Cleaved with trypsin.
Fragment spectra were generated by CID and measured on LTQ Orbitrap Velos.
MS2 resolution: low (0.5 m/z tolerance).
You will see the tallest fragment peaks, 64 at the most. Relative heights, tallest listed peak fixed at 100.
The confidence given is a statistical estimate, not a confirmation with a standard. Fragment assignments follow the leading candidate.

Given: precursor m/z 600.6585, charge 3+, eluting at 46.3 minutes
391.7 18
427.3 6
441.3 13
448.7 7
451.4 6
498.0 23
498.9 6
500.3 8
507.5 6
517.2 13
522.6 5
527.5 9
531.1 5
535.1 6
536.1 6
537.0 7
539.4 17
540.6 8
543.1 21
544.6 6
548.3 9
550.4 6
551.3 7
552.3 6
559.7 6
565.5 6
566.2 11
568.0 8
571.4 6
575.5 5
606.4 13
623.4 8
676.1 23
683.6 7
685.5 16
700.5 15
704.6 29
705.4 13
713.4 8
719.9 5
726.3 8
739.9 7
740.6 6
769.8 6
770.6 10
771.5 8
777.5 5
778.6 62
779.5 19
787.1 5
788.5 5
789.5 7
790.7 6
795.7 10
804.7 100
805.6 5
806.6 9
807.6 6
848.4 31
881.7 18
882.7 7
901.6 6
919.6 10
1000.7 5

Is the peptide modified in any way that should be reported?
None to report.

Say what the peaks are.
y5 (606.4) | y6 +V (705.4) | y7 +T (806.6) | y8 +L (919.6) | y16^3+ (568.0) | b7 (685.5) | b8^2+ +P (391.7) | b9 +V (881.7) | b9^2+ (441.3) | b10^2+ +L (498.0) | b11^2+ +T (548.3) | b13^2+ +VR (676.1) | b15^2+ +QE (804.7) | b16^2+ +S (848.4) | y7-H2O (788.5) | y8-H2O (901.6) | b11-H2O^2+ (539.4) | b15-H2O^2+ (795.7) | y7 iso1 (807.6) | b9 iso1 (882.7)

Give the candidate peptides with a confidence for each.
VVRGSDAPVLTVRQESS (confidence 0.99)

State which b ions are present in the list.
b7, b8, b9, b10, b11, b13, b15 and b16.

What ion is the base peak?
The peak at m/z 804.7 is b15^2+: the first 15 residues (VVRGSDAPVLTVRQE), charge 2+.